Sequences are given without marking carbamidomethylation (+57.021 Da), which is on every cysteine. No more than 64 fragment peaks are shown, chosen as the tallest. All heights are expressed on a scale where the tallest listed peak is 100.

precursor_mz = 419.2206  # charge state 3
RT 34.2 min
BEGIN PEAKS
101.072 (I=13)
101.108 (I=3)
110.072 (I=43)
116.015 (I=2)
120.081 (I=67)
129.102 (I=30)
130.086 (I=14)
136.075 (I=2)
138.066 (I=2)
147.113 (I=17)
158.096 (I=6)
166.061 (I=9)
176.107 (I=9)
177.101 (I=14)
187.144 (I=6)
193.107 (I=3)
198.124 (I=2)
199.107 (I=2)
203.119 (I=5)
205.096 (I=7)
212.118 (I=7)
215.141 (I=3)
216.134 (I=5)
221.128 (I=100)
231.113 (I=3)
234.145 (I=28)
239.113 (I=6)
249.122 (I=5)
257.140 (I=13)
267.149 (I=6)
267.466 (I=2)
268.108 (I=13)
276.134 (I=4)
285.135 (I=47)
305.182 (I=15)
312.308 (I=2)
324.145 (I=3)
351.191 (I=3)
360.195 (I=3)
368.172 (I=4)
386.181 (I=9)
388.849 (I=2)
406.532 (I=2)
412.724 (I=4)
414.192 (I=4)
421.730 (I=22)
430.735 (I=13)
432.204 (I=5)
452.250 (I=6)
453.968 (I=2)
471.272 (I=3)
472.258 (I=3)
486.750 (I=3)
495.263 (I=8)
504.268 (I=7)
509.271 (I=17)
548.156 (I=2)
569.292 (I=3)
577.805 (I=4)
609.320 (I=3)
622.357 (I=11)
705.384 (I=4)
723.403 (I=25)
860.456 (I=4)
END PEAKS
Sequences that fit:
  TFFHTIGFASK (near certain, 99%)
PTMs: none; Theoretical neutral mass: 1254.6397 Da; Bond coverage: 10 of 10; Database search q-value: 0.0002; Order not shown by the fragments: none
Fragment ions:
BEGIN PEAKS
101.072 (I=13) <?>
101.108 (I=3) <immonium K>
110.072 (I=43) <immonium H>
116.015 (I=2) <?>
120.081 (I=67) <immonium F>
129.102 (I=30) <y1-H2O>
130.086 (I=14) <y1-NH3>
136.075 (I=2) <?>
138.066 (I=2) <?>
147.113 (I=17) <y1>
158.096 (I=6) <?>
166.061 (I=9) <?>
176.107 (I=9) <?>
177.101 (I=14) <GF-CO internal>
187.144 (I=6) <?>
193.107 (I=3) <?>
198.124 (I=2) <?>
199.107 (I=2) <?>
203.119 (I=5) <?>
205.096 (I=7) <GF internal>
212.118 (I=7) <?>
215.141 (I=3) <?>
216.134 (I=5) <y2-H2O>
221.128 (I=100) <a2>
231.113 (I=3) <b2-H2O>
234.145 (I=28) <y2>
239.113 (I=6) <HT internal>
249.122 (I=5) <b2>
257.140 (I=13) <FH-CO internal>
267.149 (I=6) <?>
267.466 (I=2) <?>
268.108 (I=13) <?>
276.134 (I=4) <GFA internal>
285.135 (I=47) <FH internal>
305.182 (I=15) <y3>
312.308 (I=2) <?>
324.145 (I=3) <?>
351.191 (I=3) <?>
360.195 (I=3) <?>
368.172 (I=4) <FHT-H2O internal>
386.181 (I=9) <FHT internal>
388.849 (I=2) <?>
406.532 (I=2) <?>
412.724 (I=4) <?>
414.192 (I=4) <?>
421.730 (I=22) <y8-H2O++>
430.735 (I=13) <y8++>
432.204 (I=5) <FFH internal>
452.250 (I=6) <y4>
453.968 (I=2) <?>
471.272 (I=3) <?>
472.258 (I=3) <?>
486.750 (I=3) <?>
495.263 (I=8) <y9-H2O++>
504.268 (I=7) <y9++>
509.271 (I=17) <y5>
548.156 (I=2) <?>
569.292 (I=3) <y10-NH3++>
577.805 (I=4) <y10++>
609.320 (I=3) <?>
622.357 (I=11) <y6>
705.384 (I=4) <?>
723.403 (I=25) <y7>
860.456 (I=4) <y8>
END PEAKS

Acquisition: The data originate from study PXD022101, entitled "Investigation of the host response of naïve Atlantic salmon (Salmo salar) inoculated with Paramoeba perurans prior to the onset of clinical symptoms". Origin (species): Salmo salar. Recorded for this sample: material: blood serum. Cleaved with trypsin. Data were collected with HCD fragmentation on Q Exactive.